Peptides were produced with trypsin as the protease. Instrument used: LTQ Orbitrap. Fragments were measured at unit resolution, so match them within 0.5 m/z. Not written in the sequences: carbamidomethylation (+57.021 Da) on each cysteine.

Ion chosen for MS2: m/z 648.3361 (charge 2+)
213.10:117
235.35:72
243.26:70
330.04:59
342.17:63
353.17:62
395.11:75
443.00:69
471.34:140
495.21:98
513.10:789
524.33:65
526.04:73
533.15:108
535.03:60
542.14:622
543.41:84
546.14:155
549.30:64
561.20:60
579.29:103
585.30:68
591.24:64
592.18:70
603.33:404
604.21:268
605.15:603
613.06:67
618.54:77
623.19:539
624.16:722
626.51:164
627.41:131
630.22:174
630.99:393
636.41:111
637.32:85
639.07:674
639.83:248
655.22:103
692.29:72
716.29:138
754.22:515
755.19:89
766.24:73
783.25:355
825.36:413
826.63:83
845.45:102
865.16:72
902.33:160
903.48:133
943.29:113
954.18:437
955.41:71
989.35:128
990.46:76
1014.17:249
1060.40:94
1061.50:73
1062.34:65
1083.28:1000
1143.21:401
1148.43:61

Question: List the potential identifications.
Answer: LVEEAIQCAEK(+6) 99%

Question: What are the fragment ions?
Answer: 1083.28 [y9], 513.10 [y4], 639.07 [precursor-H2O²⁺], 542.14 [b5], 754.22 [y6], 954.18 [y8], 825.36 [y7], 1143.21 [b10], 783.25 [b7], 1014.17 [b9], 471.34 [b4], 213.10 [b2], 943.29 [b8], 533.15 [y9-H2O²⁺], 655.22 [b6], 495.21 [y4-H2O], 755.19 [y6 13C], 766.24 [b7-NH3], 443.00 [a4], 342.17 [b3], 353.17 [y3]

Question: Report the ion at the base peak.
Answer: m/z 1083.28: y9, the last 9 residues (EEAIQCAEK), charge 1+.

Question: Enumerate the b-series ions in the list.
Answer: b2, b3, b4, b5, b6, b7, b8, b9 and b10.

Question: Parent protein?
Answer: Enoyl-CoA hydratase, mitochondrial (Echs1, Q8BH95), residues 218 to 228.